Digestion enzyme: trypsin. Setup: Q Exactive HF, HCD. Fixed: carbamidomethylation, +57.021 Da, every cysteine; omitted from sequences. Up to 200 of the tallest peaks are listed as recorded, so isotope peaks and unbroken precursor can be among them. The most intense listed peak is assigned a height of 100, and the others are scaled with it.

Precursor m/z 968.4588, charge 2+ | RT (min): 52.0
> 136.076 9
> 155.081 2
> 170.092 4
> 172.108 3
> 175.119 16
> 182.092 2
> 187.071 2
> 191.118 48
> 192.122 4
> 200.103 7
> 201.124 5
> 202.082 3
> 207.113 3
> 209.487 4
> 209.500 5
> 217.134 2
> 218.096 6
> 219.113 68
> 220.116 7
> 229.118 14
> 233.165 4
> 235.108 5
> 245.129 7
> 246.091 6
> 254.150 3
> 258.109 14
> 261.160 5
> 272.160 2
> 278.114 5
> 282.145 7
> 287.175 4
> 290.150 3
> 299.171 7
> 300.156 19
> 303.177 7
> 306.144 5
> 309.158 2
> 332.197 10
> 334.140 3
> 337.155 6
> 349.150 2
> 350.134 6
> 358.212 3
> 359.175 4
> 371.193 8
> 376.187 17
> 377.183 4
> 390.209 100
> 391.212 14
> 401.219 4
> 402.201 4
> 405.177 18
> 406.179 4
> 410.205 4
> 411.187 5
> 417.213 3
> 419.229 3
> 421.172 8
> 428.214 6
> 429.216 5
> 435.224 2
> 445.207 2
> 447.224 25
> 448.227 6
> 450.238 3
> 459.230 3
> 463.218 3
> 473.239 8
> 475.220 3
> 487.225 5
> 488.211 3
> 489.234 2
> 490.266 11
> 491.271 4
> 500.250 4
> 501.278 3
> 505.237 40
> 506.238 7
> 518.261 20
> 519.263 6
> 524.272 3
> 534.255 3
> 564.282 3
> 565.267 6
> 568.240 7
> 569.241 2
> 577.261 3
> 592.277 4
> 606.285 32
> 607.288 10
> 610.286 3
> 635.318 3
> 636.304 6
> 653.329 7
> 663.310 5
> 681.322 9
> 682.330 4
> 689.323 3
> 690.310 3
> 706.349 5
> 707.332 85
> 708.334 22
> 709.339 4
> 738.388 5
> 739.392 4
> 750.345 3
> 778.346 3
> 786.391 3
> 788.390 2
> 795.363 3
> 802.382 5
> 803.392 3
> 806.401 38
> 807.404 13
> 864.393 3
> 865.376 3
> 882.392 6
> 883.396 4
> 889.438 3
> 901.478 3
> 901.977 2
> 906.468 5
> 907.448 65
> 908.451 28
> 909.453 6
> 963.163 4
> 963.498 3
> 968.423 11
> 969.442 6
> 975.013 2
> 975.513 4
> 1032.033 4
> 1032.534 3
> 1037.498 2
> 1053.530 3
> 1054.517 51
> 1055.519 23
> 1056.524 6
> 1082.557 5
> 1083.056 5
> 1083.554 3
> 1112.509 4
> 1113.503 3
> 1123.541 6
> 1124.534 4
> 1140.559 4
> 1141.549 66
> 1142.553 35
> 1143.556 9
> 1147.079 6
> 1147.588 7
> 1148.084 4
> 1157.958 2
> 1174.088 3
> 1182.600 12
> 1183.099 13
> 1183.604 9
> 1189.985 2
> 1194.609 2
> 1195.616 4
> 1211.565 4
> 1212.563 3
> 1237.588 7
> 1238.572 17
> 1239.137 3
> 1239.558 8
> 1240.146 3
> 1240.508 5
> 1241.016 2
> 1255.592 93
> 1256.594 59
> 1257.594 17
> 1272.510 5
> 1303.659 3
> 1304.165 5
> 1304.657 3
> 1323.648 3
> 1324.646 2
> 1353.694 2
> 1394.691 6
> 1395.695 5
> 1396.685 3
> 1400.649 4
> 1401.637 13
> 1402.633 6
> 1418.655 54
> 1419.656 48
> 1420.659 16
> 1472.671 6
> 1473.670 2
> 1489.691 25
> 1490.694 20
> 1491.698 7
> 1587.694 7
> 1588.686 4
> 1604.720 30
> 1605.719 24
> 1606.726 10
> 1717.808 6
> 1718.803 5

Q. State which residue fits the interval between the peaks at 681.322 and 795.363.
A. The distance between the peaks is 114.041, which fits the residue mass of asparagine (N), 114.043.

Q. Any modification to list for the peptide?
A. Yes, the following: deamidation on N14.

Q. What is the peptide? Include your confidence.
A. {"AFLDAYNSFTVTTN[+0.9840]SQR": 0.99}

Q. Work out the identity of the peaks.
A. y1 +R 175.119, y2 +Q 303.177, y3 +S 390.209, y4 +N[+0.9840] 505.237, y5 +T 606.285, y6 +T 707.332, y7 +V 806.401, y8 +T 907.448, y9 +F 1054.517, y10 +S 1141.549, y11 +N 1255.592, y12 +Y 1418.655, y13 +A 1489.691, y14 +D 1604.720, y15 +L 1717.808, b2 +AF 219.113, b3 +L 332.197, b4 +D 447.224, b5 +A 518.261, b6 +Y 681.322, b7 +N 795.363, b8 +S 882.392, y4-H2O 487.225, y4-NH3 488.211, y6-H2O 689.323, y6-NH3 690.310, y7-H2O 788.390, y8-H2O 889.438, y9-NH3 1037.498, y10-H2O 1123.541, y11-H2O 1237.588, y11-NH3 1238.572, y12-H2O 1400.649, y12-NH3 1401.637, y13-NH3 1472.671, y14-NH3 1587.694, b5-H2O 500.250, b6-H2O 663.310, b7-NH3 778.346, b8-H2O 864.393, b8-NH3 865.376, b10-H2O 1112.509, b11-H2O 1211.565, a2 191.118, a4 419.229, a5 490.266, a6 653.329, int DA 187.071, int TV 201.124, int NS 202.082, int AY-CO 207.113, int LD 229.118, int FL-CO 233.165, int AY 235.108, int FL 261.160, int YN 278.114, int LDA 300.156, int AYN 349.150, int DAY 350.134, int FLD 376.187, int SFTV 435.224, int LDAY 463.218, Y immonium 136.076, a2 13C 192.122, b2 13C 220.116, y3 13C 391.212, b4 13C 448.227, a5 13C 491.271, y4 13C 506.238, b5 13C 519.263, y5 13C 607.288, b6 13C 682.330, y6 13C 708.334, y6 13C2 709.339, y7 13C 807.404, b8 13C 883.396, y8 13C 908.451, y8 13C2 909.453, y9 13C 1055.519, y9 13C2 1056.524, y10 13C 1142.553, y10 13C2 1143.556, b11-H2O 13C 1212.563, y11 13C 1256.594, y11 13C2 1257.594, y12-NH3 13C 1402.633, y12 13C 1419.656, y12 13C2 1420.659, y13-NH3 13C 1473.670, y13 13C 1490.694, y13 13C2 1491.698, y14-NH3 13C 1588.686, y14 13C 1605.719, y14 13C2 1606.726, y15 13C 1718.803